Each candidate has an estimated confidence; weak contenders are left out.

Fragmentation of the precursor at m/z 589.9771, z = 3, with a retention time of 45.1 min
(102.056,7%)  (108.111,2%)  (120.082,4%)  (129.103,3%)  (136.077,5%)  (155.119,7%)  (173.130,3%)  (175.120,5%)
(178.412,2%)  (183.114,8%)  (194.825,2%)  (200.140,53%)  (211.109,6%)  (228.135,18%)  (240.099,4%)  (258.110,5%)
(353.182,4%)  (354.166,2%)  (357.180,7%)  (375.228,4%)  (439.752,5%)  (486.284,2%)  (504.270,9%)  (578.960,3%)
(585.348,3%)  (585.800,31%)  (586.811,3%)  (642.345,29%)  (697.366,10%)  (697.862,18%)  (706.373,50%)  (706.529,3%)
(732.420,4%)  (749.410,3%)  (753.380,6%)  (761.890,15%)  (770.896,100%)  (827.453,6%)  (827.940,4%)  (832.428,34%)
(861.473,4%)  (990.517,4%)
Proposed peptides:
1) NLEQLYEEFVTRAR: near certain
PTMs: none
Chemical formula: C78H122N22O25
Theoretical neutral mass: 1766.8951 Da
Intensity explained: 83%
Cleavages seen: 10 of 13
Measured neutral mass: 1766.909 Da
Order not shown by the fragments: F9-R12
Fragment annotation: 102.056 -> imm E, 120.082 -> imm F, 136.077 -> imm Y, 175.120 -> y1, 200.140 -> a2, 211.109 -> b2-NH3, 228.135 -> b2, 240.099 -> int(EQ-H2O), 258.110 -> int(EQ), 357.180 -> b3, 375.228 -> y6²⁺, 439.752 -> y7²⁺, 486.284 -> y4-NH3, 504.270 -> y8²⁺, 585.348 -> y5-NH3, 585.800 -> y9²⁺, 642.345 -> y10²⁺, 697.366 -> y11-H2O²⁺, 697.862 -> y11-NH3²⁺, 706.373 -> y11²⁺, 732.420 -> y6-NH3, 753.380 -> b12-NH3²⁺, 761.890 -> b12²⁺, 770.896 -> y12²⁺, 827.453 -> y13²⁺, 861.473 -> y7-NH3, 990.517 -> y8-NH3

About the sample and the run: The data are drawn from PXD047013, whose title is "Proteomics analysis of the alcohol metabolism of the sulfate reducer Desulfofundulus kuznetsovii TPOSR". The biological source of the sample is Desulfofundulus sp. TPOSR. Sample conditions: strain: TPOSR (DSM 110707); genome: GCF_011393055.1; material: cells; treatment: lactate (20 mM) as electron donor; time: mid-exponential phase. Protein cleavage by trypsin. Instrument = Orbitrap Exploris 480; fragmentation = HCD.